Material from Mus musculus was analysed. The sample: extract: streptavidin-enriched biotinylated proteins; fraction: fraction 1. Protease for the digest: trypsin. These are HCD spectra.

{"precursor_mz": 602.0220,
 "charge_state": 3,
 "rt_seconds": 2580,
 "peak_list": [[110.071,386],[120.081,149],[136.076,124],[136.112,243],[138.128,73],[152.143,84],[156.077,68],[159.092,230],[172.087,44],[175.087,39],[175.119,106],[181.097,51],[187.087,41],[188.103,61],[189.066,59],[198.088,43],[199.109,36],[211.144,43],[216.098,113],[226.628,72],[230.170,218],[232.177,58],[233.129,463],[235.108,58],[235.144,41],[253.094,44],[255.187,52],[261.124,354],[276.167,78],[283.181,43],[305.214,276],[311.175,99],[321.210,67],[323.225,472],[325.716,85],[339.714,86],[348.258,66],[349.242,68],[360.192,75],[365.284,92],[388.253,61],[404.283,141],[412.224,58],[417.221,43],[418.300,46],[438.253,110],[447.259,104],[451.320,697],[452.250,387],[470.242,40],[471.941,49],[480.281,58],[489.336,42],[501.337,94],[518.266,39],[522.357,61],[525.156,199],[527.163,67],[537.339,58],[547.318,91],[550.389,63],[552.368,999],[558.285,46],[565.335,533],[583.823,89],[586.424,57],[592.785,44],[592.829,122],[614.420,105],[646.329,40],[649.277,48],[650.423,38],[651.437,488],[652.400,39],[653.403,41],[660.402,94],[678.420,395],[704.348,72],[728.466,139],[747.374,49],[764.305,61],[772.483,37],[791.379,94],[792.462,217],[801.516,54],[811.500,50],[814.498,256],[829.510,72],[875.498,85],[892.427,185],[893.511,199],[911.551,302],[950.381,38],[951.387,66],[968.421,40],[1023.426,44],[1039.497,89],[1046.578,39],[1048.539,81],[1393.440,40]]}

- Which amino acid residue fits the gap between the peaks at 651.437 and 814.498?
  Between the peaks lies a gap of 163.061, matching tyrosine (Y), for which the residue mass is 163.063.

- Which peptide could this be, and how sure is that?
  1) (+304.21)-M(+15.99)LINTPYVTK(+304.21) (0.99)

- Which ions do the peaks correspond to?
  451.320 y1 | 552.368 y2 | 651.437 y3 | 814.498 y4 | 911.551 y5 | 452.250 b1 | 565.335 b2 | 678.420 b3 | 792.462 b4 | 893.511 b5 | 501.337 b2-CH4SO | 547.318 b2-H2O | 614.420 b3-CH4SO | 660.402 b3-H2O | 728.466 b4-CH4SO | 829.510 b5-CH4SO | 875.498 b5-H2O | 537.339 a2 | 650.423 a3 | 360.192 PYV internal | 136.076 imm(Y) | 305.214 intact tag